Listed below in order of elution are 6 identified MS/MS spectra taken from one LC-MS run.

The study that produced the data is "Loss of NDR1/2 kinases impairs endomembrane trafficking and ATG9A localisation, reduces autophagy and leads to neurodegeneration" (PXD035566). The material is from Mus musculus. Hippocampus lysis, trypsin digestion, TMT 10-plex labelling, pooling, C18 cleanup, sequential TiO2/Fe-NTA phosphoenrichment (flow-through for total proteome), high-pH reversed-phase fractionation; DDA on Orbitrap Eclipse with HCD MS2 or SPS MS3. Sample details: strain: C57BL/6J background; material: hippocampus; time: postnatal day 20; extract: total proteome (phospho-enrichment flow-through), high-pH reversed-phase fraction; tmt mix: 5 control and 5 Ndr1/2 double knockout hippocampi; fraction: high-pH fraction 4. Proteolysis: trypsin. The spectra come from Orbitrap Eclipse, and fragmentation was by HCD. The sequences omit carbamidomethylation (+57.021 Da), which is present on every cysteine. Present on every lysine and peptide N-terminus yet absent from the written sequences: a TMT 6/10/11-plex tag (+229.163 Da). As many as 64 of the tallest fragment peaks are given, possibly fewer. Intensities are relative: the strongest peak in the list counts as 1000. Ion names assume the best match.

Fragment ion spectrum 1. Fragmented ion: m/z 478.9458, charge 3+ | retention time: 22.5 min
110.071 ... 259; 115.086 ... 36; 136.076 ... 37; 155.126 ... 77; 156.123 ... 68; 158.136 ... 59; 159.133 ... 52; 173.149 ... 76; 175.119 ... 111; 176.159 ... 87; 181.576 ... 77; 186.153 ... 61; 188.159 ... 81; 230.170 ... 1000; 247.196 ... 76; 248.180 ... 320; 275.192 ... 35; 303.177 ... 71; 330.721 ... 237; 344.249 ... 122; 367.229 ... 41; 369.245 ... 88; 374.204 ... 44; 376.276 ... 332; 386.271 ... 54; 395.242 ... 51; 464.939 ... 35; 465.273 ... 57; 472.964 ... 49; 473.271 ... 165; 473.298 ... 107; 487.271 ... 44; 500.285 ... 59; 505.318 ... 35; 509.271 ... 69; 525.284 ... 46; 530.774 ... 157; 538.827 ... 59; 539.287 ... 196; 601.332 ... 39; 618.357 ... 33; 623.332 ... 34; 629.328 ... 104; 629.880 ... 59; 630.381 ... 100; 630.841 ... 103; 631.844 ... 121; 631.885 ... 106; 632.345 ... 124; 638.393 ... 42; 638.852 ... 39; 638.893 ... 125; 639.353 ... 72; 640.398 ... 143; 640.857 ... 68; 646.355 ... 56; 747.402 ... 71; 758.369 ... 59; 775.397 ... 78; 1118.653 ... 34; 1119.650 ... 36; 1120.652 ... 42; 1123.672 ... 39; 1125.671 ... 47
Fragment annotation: 376.28 = y1 +K; 330.72 = y3 2+ +QR; 395.24 = y4 2+ +E; 525.28 = y6 2+ +ME; 386.27 = b1 +R; 646.36 = b3 +ME; 775.40 = b4 +E; 500.29 = b2-NH3; 629.33 = b3-NH3; 758.37 = b4-NH3; 618.36 = a3; 747.40 = a4; 473.27 = prec-NH3 3+; 230.17 = intact tag
Proposed peptides:
1. RMEEQRK (confidence 95%)
Formula: C54[13C]8H109N17[15N]2O17S; Precursor error: -1.6 ppm; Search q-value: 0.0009; Order not shown by the fragments: M2-E3, Q5-R6

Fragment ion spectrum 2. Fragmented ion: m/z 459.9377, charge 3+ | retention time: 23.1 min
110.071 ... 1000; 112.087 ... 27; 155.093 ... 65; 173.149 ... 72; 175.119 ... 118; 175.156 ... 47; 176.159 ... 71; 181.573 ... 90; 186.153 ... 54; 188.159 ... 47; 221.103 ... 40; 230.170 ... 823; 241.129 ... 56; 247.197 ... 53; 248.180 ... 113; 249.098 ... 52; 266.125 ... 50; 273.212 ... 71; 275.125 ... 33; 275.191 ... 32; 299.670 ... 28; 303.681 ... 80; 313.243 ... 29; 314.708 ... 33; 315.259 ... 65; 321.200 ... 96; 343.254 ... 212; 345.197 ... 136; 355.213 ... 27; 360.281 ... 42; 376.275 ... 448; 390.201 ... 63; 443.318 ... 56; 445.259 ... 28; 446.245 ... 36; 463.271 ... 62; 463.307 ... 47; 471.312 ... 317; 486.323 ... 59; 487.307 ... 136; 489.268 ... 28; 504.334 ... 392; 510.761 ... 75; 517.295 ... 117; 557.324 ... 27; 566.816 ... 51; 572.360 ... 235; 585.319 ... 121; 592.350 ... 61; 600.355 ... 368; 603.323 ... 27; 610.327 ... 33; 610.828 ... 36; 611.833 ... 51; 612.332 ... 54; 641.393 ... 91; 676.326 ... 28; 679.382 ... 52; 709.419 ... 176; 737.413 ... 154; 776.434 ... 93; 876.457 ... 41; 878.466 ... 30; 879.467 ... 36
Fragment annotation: 376.28 = y1 +K; 504.33 = y2 +Q; 641.39 = y3 +H; 321.20 = y3 2+; 343.25 = b1 +L; 471.31 = b2 +Q; 600.36 = b3 +E; 737.41 = b4 +H; 486.32 = y2-H2O; 487.31 = y2-NH3; 315.26 = a1; 443.32 = a2; 572.36 = a3; 709.42 = a4; 266.13 = internal-HQ; 275.13 = internal-HH; 110.07 = imm. H; 230.17 = intact tag
Proposed peptides:
1. LQEHHQK (confidence 99%)
Formula: C55[13C]8H102N16[15N]2O16; Precursor error: -1.3 ppm; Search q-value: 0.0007; Order not shown by the fragments: none

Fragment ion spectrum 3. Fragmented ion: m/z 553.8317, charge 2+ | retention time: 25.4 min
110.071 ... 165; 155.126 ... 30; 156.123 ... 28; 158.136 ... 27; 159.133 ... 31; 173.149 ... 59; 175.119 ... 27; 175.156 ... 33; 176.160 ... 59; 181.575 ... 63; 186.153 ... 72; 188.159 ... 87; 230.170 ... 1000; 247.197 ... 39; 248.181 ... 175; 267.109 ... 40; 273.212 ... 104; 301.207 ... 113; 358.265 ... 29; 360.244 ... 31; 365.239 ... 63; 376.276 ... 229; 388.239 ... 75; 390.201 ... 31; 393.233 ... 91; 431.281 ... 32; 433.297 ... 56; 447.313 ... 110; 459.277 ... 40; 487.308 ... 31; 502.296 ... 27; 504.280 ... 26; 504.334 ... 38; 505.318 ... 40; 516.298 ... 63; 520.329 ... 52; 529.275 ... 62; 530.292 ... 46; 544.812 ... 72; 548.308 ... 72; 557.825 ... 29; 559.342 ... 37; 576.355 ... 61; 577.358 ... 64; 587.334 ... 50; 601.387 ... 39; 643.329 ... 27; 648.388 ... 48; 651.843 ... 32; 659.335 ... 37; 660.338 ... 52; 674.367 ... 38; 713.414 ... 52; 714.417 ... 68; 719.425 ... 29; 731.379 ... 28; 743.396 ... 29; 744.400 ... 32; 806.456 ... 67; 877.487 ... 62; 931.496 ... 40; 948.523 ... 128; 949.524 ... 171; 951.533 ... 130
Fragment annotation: 376.28 = y1 +K; 447.31 = y2 +A; 504.33 = y3 +G; 648.39 = y5 +GS; 459.28 = b2 +QT; 516.30 = b3 +G; 358.27 = y1-H2O; 487.31 = y3-NH3; 643.33 = b5-NH3; 431.28 = a2; 230.17 = intact tag
Proposed peptides:
1. QTGSGAK (confidence 90%)
Formula: C41[13C]8H85N11[15N]2O15; Precursor error: -0.8 ppm; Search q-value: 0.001; Order not shown by the fragments: Q1-T2

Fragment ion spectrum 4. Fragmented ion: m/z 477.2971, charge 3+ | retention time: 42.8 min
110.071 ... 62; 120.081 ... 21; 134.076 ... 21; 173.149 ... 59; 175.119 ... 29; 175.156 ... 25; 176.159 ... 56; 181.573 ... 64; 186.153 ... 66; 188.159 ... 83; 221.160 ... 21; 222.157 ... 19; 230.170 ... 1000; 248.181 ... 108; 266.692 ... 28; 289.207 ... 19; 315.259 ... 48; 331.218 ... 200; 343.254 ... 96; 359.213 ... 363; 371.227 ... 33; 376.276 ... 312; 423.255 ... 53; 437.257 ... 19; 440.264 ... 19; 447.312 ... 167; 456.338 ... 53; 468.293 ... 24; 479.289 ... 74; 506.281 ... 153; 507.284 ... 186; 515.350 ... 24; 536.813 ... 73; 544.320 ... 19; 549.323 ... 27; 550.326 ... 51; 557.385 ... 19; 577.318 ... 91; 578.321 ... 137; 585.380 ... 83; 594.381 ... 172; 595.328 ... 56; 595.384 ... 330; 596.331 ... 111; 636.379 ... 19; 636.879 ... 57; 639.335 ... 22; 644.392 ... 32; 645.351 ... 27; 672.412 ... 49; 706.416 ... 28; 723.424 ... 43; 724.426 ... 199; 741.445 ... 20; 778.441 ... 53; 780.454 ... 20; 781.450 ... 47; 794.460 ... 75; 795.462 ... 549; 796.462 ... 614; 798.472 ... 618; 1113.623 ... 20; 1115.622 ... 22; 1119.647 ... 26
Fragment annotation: 376.28 = y1 +K; 266.69 = y2 2+ +R; 423.26 = y5 2+ +SPE; 544.32 = y7 2+ +IE; 343.25 = b1 +I; 456.34 = b2 +I; 585.38 = b3 +E; 672.41 = b4 +S; 515.35 = y2-NH3; 644.39 = y3-NH3; 741.45 = y4-NH3; 371.23 = y4-NH3 2+; 315.26 = a1; 557.39 = a3; 230.17 = intact tag
Proposed peptides:
1. IIESPERK (confidence 90%)
Formula: C58[13C]8H114N14[15N]2O18; Precursor error: -0.8 ppm; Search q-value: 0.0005; Order not shown by the fragments: P5-E6

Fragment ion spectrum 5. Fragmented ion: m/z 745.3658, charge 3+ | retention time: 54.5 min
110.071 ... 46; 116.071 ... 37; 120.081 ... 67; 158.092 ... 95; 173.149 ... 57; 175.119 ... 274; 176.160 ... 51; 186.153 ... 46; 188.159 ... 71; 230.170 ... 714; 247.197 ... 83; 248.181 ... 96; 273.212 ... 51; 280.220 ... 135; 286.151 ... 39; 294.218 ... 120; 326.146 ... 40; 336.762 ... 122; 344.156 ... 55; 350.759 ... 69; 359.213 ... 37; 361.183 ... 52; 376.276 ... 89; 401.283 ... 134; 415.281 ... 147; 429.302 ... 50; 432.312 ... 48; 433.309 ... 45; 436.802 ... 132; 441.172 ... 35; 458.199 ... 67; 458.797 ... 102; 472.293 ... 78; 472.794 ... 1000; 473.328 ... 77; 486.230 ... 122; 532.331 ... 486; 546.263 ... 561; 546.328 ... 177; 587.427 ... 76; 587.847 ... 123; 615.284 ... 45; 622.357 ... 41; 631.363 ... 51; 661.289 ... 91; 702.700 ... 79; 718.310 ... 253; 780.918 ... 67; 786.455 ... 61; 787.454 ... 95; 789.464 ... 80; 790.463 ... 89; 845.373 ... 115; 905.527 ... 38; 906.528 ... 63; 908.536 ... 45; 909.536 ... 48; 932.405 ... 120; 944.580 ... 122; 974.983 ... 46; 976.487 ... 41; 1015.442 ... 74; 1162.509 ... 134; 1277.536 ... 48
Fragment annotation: 175.12 = y1 +R; 361.18 = y3 +GE; 546.26 = y5 +AN; 661.29 = y6 +D; 587.43 = b1 +K; 294.22 = b1 2+; 350.76 = b2 2+ +L; 415.28 = b3 2+ +E; 944.58 = b4 +D; 472.79 = b4 2+; 546.33 = b5 2+ +F; 158.09 = y1-NH3; 286.15 = y2-H2O; 344.16 = y3-NH3; 458.20 = y4-NH3; 845.37 = y8-CH4SO; 932.41 = y9-CH4SO; 120.08 = imm. F; 230.17 = intact tag
Proposed peptides:
1. KLEDFM(+15.99)STM(+15.99)DANGER (confidence 99%)
Formula: C87[13C]8H154N22[15N]2O33S2; Precursor error: -0.2 ppm; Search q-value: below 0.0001; Order not shown by the fragments: M6-M9, A11-N12, G13-E14

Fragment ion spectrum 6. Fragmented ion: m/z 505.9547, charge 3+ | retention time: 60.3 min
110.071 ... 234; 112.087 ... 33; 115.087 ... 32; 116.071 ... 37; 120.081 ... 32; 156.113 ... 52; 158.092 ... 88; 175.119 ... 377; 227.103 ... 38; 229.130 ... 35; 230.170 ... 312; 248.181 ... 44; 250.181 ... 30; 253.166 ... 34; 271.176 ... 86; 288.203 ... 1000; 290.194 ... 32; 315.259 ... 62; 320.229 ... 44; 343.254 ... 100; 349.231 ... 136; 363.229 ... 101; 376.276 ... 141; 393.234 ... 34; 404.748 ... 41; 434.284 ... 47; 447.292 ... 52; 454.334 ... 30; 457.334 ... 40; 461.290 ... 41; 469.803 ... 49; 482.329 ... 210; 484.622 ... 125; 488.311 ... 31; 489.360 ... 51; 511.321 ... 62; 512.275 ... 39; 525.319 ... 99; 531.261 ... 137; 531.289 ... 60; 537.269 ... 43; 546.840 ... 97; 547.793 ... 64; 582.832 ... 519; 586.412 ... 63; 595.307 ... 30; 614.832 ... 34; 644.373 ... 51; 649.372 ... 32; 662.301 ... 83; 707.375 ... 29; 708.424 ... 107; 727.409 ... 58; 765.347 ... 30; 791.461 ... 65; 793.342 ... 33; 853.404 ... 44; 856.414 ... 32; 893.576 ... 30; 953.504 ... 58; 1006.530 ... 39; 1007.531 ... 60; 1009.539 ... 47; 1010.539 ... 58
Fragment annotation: 175.12 = y1 +R; 288.20 = y2 +L; 531.29 = y4 +QD; 644.37 = y5 +L; 343.25 = b1 +L; 250.18 = b2 2+ +R; 363.23 = b4 2+ +PE; 614.83 = b8 2+; 158.09 = y1-NH3; 271.18 = y2-NH3; 727.41 = y6-CH4SO; 953.50 = y8-CH4SO; 482.33 = b2-NH3; 290.19 = b3-NH3 2+; 708.42 = b4-NH3; 315.26 = a1; 484.62 = prec-CH4SO 3+; 112.09 = imm. R-NH3; 230.17 = intact tag
Proposed peptides:
1. LRPEM(+15.99)LQDLR (confidence 99%)
Formula: C62[13C]4H115N18[15N]O19S; Precursor error: -1.3 ppm; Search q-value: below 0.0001; Order not shown by the fragments: P3-E4, Q7-D8